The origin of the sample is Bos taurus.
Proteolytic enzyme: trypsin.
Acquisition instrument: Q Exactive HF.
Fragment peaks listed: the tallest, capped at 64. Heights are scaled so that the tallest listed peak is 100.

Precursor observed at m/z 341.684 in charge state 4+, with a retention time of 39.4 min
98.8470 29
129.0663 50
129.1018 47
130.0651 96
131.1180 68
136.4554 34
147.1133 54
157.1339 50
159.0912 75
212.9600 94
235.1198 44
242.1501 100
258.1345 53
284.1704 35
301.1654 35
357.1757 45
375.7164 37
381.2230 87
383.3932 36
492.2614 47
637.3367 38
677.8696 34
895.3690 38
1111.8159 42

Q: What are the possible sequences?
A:
1. LQDWALQQPHK (0.99)

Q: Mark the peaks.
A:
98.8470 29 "unassigned"
129.0663 50 "unassigned"
129.1018 47 "y1-H2O"
130.0651 96 "unassigned"
131.1180 68 "unassigned"
136.4554 34 "unassigned"
147.1133 54 "y1"
157.1339 50 "unassigned"
159.0912 75 "immonium W"
212.9600 94 "unassigned"
235.1198 44 "PH internal"
242.1501 100 "b2"
258.1345 53 "unassigned"
284.1704 35 "y2"
301.1654 35 "unassigned"
357.1757 45 "b3"
375.7164 37 "y6++"
381.2230 87 "y3"
383.3932 36 "unassigned"
492.2614 47 "y4-NH3"
637.3367 38 "y5"
677.8696 34 "unassigned"
895.3690 38 "unassigned"
1111.8159 42 "unassigned"

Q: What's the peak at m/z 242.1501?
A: Peak at m/z 242.1501, assigned b2: the first 2 residues (LQ), charge 1+.

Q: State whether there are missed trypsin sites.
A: None.

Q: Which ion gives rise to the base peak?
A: m/z 242.1501 is due to b2, that is, the first 2 residues (LQ), charge 1+.

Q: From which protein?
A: Guanidinoacetate N-methyltransferase (GAMT, Q2TBQ3), residues 99 to 109.